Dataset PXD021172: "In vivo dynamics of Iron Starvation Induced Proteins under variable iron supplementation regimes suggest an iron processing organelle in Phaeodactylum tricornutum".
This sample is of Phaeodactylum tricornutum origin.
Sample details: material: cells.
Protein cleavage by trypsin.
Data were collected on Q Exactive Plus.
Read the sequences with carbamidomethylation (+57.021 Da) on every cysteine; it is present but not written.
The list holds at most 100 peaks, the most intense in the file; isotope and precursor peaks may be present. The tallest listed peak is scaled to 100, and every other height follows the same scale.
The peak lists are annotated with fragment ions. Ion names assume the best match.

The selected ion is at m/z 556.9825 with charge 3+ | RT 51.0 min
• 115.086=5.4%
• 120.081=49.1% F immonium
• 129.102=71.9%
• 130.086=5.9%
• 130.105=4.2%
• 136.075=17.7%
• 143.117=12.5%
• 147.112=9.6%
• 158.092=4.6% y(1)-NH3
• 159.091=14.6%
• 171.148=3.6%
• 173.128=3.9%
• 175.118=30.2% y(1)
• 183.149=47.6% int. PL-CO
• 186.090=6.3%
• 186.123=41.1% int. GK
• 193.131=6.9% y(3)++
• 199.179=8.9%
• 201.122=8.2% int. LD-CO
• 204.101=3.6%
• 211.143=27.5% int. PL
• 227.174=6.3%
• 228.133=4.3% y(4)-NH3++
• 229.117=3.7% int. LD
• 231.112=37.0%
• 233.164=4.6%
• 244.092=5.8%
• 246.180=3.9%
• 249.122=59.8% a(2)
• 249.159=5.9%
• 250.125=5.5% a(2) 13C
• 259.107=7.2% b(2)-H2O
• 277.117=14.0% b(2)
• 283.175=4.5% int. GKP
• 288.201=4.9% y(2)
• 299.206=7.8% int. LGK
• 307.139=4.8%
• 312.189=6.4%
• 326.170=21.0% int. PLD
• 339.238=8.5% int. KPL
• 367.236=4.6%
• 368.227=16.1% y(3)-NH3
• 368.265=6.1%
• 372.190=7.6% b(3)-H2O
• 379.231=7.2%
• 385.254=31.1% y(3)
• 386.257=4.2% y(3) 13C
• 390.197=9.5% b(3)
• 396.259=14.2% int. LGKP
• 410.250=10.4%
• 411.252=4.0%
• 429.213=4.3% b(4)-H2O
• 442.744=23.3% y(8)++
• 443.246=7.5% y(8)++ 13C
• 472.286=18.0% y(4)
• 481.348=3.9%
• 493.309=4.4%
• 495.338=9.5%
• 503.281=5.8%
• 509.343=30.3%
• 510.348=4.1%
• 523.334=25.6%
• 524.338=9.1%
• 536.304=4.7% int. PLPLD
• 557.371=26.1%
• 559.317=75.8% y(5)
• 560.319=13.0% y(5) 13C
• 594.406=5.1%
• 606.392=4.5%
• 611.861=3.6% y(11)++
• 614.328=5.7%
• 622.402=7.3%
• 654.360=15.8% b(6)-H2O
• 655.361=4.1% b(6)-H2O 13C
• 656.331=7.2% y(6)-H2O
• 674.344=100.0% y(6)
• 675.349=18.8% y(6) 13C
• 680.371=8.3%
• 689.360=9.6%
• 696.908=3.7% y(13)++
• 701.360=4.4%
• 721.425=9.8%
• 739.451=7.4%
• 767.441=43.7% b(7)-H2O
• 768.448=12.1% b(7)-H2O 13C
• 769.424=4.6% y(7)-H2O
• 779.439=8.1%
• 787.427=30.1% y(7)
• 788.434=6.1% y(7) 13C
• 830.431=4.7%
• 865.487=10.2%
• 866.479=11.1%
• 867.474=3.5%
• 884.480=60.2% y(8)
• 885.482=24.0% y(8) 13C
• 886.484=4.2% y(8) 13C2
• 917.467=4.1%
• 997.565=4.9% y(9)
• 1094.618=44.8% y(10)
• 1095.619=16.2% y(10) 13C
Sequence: EFLGKPLPLDSSPIR
Confidence: 99%
Alternative assignments: n/a
Modified residues: none | Calculated monoisotopic mass: 1667.9247 Da | Intensity explained: 67% | Bonds covered: 13 of 14 | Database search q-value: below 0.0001 | Observed mass: 1667.926 Da | Order taken from the database: E1-F2